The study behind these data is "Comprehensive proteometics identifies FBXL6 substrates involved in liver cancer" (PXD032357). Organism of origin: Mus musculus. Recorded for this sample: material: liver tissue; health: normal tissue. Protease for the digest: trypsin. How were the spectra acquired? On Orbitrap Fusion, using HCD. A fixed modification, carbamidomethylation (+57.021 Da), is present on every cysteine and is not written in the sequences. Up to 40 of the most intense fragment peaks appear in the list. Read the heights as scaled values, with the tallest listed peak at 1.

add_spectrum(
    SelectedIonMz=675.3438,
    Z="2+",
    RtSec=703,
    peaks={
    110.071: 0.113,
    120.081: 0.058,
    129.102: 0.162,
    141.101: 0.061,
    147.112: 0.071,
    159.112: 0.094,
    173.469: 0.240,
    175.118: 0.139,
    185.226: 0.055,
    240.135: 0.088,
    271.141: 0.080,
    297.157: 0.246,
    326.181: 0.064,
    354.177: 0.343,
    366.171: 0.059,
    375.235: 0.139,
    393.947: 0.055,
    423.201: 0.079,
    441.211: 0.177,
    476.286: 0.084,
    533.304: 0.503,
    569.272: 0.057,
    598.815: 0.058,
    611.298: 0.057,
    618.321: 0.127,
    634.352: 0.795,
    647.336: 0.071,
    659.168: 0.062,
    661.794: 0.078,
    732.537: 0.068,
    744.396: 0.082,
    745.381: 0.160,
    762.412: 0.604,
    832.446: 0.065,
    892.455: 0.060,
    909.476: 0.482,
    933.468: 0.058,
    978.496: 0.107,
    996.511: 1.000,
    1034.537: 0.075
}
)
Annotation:
  996.511 y9
  634.352 y6
  762.412 y7
  533.304 y5
  909.476 y8
  354.177 b2
  441.211 b3
  745.381 y7-NH3
  175.118 y1
  375.235 y3
  978.496 y9-H2O
  476.286 y4
  744.396 y7-H2O
  423.201 b3-H2O
  326.181 a2
  892.455 y8-NH3
  120.081 Imm-F
Proposed peptides: {"(pyro)-QK(gg)SFQTGTSIR": "99%"}
Mods: cyclisation to pyroglutamate on the N-terminus and a diglycine remnant of ubiquitin on K2
Theoretical neutral mass: 1348.6735 Da
Error: -0.4 ppm
Protein: Protein transport protein Sec24A (Sec24a, Q3U2P1)
Precursor neutral mass: 1348.673 Da